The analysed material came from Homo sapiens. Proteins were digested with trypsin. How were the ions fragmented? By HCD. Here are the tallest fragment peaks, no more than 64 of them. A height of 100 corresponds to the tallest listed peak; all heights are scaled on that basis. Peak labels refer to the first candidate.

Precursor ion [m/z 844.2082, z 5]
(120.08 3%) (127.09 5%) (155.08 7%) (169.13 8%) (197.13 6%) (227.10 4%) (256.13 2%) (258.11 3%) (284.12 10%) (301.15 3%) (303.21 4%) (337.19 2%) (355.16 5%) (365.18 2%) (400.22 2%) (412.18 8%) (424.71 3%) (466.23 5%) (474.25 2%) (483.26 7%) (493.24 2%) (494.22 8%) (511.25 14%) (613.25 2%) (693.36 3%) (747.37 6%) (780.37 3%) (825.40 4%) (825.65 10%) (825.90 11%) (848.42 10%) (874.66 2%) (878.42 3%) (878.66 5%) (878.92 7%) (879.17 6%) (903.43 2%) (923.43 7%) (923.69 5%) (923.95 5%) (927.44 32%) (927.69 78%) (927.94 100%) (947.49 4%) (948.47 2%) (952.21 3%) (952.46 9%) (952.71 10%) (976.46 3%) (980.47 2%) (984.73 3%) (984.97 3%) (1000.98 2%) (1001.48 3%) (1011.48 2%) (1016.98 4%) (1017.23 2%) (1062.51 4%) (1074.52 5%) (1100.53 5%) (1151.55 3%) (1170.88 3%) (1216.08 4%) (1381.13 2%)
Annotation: 511.25 b5; 284.12 b3; 848.42 y8; 412.18 b4; 494.22 b5-NH3; 483.26 a5; 155.08 b2; 747.37 y7; 355.16 int(PEQ); 127.09 a2; 1062.51 y10; 303.21 y2; 947.49 y9; 1170.88 y33³⁺; 780.37 y15²⁺; 120.08 imm. F; 424.71 y8²⁺; 258.11 int(EAG); 474.25 y9²⁺; 256.13 a3; 493.24 b5-H2O; 613.25 int(PGQSQD); 365.18 y7-H2O²⁺
Peptide: GPEQVPVPDPAREAGGPEERLAEEFPGQSQDVTGGSQDRK, probability 90%
Modifications: none
Formula: C177H278N54O66
Calculated mass: 4216.0057 Da
Mass error: -0.3 ppm
Cleavages seen: 11 of 39
Taxon: Homo sapiens
Neutral mass: 4216.005 Da
Order not fixed by the main ion series: G1-P2, P6-V7, P8-F25, P26-Q30, G34-D38, R39-K40